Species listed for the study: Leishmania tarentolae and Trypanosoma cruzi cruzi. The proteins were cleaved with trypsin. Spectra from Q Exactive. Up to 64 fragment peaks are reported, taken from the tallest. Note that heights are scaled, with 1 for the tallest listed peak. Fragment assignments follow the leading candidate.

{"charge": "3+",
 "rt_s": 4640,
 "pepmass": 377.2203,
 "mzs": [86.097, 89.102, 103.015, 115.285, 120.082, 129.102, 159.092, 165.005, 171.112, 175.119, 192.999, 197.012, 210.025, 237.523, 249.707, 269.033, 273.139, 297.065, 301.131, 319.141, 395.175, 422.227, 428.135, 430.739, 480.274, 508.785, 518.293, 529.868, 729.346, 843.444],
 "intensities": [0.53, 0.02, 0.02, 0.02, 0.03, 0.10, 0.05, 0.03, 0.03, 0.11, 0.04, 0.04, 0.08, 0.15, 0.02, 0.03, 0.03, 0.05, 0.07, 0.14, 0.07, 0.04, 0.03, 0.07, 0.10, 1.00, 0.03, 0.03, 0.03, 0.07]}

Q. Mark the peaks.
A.
mz,ion
175.12,y1 +R
518.29,y4 +ETI
430.74,y6++ +WR
480.27,y7++ +V
508.79,y8++ +G
171.11,b2 +IG
843.44,y6-NH3
422.23,y6-NH3++
86.10,immonium L/I
159.09,immonium W

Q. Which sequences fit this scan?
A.
1) IGVWRETIR (99%)